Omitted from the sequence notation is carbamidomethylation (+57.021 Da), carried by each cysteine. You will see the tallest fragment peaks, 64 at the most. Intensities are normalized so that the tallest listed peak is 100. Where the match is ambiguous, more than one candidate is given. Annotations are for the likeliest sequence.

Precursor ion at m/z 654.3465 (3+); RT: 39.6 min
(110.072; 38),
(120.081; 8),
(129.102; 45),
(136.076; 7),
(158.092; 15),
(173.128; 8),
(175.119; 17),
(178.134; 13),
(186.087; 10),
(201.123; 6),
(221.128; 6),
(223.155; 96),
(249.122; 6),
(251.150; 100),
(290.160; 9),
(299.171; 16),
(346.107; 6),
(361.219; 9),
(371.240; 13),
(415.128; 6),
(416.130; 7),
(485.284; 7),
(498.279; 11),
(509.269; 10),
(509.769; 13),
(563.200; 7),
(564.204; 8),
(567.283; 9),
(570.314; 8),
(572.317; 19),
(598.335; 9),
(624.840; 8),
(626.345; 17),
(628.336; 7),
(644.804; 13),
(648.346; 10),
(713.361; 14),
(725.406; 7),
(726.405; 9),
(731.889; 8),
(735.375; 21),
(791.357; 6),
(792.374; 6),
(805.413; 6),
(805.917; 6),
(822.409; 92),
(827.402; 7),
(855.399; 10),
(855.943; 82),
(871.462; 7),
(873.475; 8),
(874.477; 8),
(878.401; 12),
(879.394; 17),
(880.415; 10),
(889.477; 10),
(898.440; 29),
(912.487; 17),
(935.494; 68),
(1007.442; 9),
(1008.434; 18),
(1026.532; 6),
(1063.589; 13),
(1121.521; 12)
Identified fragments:
mz,ion
110.07,imm H
120.08,imm F
136.08,imm Y
158.09,y1-NH3
173.13,int. IS-CO
175.12,y1
186.09,int. NA
201.12,int. IS
221.13,int. TF-CO
223.16,a2
249.12,int. TF
251.15,b2
371.24,y3
485.28,y4
570.31,b10^2
572.32,y5
598.34,b5
624.84,y11^2
648.35,precursor-H2O^3
713.36,b6
731.89,y13^2
735.38,y6
805.41,y14^2
805.92,y14^2 iso1
822.41,y7
827.40,b7
855.94,y15^2
898.44,b8
912.49,y16^2
935.49,y8
1026.53,b9
1063.59,y9
Proposed sequence: HITFVDNAKISYSNPVR
Estimated confidence: very high, 99%
Molecular formula: C88H137N25O26
Theoretical neutral mass: 1960.0167 Da
Error: +0.5 ppm
Cleavages seen: 15 of 16
Measured neutral mass: 1960.018 Da
Order taken from the database: P15-V16

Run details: Sample organism: Homo sapiens. The digestion used trypsin. Fragmentation method: HCD.